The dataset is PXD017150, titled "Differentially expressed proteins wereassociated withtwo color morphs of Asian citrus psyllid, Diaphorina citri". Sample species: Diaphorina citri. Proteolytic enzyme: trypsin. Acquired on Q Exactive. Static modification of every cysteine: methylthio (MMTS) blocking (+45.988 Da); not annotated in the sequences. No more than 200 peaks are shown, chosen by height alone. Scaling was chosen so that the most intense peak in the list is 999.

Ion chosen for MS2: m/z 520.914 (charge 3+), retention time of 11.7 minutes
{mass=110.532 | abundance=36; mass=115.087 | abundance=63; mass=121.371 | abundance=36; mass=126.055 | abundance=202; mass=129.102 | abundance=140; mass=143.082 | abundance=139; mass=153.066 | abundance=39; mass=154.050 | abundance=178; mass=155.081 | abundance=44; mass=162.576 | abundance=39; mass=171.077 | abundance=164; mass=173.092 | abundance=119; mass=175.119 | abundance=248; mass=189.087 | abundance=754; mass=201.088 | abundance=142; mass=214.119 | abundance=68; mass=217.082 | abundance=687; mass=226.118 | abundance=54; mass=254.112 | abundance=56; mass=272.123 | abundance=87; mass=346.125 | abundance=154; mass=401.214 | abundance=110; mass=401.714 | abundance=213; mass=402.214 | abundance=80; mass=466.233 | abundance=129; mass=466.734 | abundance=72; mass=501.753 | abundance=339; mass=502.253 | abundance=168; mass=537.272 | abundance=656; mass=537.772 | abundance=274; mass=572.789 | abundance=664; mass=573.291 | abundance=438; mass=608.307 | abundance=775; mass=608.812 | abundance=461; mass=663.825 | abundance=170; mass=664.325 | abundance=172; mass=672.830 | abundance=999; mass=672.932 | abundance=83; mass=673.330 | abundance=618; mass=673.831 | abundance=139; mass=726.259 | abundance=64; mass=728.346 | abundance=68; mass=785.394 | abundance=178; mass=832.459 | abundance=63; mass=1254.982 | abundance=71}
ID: SEEAAAAESSARPER
ID confidence: 99%
Mods: none
Chemical formula: C61H101N21O27
Monoisotopic mass: 1559.7176 Da
Cleavages seen: 9 of 14
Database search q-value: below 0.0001
Protein: Staphylococcal nuclease domain-containing protein 1 (LOC103513620, A0A3Q0J2B4)
Position in protein: 250-264
Taxon: Diaphorina citri
Precursor neutral mass: 1559.720 Da
Labelled peaks:
115.087  int(AA-CO)
143.082  int(AA)
173.092  int(EA-CO)
175.119  y1
189.087  a2
201.088  int(EA)
214.119  int(AAA)
217.082  b2
254.112  int(EAA-H2O)
272.123  int(EAA)
346.125  b3
401.214  y3
401.714  y7++
402.214  int(SSAR)
466.233  y8++
466.734  y8++ M+1
501.753  y9++
502.253  y9++ M+1
537.272  y10++
537.772  y10++ M+1
572.789  y11++
573.291  y11++ M+1
608.307  y12++
608.812  y12++ M+1
663.825  y13-H2O++
664.325  y13-H2O++ M+1
672.830  y13++
673.330  y13++ M+1
673.831  y13++ M+2
728.346  y14-H2O++
785.394  y7-NH3